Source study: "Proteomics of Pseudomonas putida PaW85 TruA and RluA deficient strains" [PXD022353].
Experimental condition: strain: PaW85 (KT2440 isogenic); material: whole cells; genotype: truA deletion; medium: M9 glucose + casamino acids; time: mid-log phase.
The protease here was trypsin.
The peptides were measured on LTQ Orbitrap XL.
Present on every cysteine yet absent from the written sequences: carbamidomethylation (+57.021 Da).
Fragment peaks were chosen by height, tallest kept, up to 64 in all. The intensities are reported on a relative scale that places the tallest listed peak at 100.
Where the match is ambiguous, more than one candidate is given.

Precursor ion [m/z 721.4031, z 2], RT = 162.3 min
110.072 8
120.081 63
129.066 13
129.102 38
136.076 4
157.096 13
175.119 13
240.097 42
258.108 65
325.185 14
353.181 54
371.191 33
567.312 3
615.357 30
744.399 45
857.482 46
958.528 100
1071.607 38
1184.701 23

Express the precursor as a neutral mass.
By the relation M = (m/z − 1.00728) × 2, M is 1440.792 Da.

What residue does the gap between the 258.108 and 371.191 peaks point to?
The two peaks differ by 113.083; this matches leucine or isoleucine (L/I), residue mass 113.084.

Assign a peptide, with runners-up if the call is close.
EQLLTLEAQLQR
Confidence: 99%

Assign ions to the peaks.
175.119 (y1); 240.097 (b2-H2O); 258.108 (b2); 353.181 (b3-H2O); 371.191 (b3); 567.312 (b5-H2O); 615.357 (y5); 744.399 (y6); 857.482 (y7); 958.528 (y8); 1071.607 (y9); 1184.701 (y10)

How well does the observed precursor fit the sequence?
The theoretical value, m/z 721.4041, yields a relative error of -1.4 ppm.

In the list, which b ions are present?
b2 and b3.

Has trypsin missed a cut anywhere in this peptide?
Zero missed sites.